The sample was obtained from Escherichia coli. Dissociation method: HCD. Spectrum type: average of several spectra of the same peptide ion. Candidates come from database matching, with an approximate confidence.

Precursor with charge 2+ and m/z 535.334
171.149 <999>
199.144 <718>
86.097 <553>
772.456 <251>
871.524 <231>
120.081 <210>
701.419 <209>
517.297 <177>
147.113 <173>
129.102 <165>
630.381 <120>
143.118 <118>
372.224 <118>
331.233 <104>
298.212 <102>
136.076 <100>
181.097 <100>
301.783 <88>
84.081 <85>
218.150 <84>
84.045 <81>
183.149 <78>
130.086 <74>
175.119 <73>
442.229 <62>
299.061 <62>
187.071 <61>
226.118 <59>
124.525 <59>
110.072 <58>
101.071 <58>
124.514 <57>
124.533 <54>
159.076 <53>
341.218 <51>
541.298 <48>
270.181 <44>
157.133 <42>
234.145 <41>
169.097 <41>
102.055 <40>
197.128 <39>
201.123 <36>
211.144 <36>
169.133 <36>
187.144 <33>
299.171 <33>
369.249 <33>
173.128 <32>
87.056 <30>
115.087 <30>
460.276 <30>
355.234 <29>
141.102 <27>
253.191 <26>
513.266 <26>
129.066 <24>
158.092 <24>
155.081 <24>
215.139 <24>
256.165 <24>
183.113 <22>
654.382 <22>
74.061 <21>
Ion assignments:
| m/z | ion |
|---|---|
| 147.11 | y1 |
| 218.15 | y2 |
| 331.23 | y3 |
| 460.28 | y4 |
| 517.30 | y5 |
| 630.38 | y6 |
| 701.42 | y7 |
| 772.46 | y8 |
| 871.52 | y9 |
| 199.14 | b2 |
| 298.21 | b3 |
| 369.25 | b4 |
| 129.10 | y1-H2O |
| 130.09 | y1-NH3 |
| 201.12 | y2-NH3 |
| 171.15 | a2 |
| 159.08 | internal GE-CO |
| 187.07 | internal GE |
| 256.17 | internal AAL |
| 270.18 | internal VVA |
| 341.22 | internal VVAA |
| 355.23 | internal VAAL |
| 84.05 | Imm-E-H2O |
| 84.08 | Imm-K-NH3 |
| 86.10 | Imm-L/I |
| 102.06 | Imm-E |
Rank 1: VVVAALGELAK
Confidence: confident
Modified residues: none; Molecular formula: C49H88N12O14; Share of listed intensity explained: 69%; Bond coverage: 9 of 10; Protein: Pyruvate dehydrogenase E1 component (aceE, P0AFG8); Location: 849-859; Order not fixed by the main ion series: none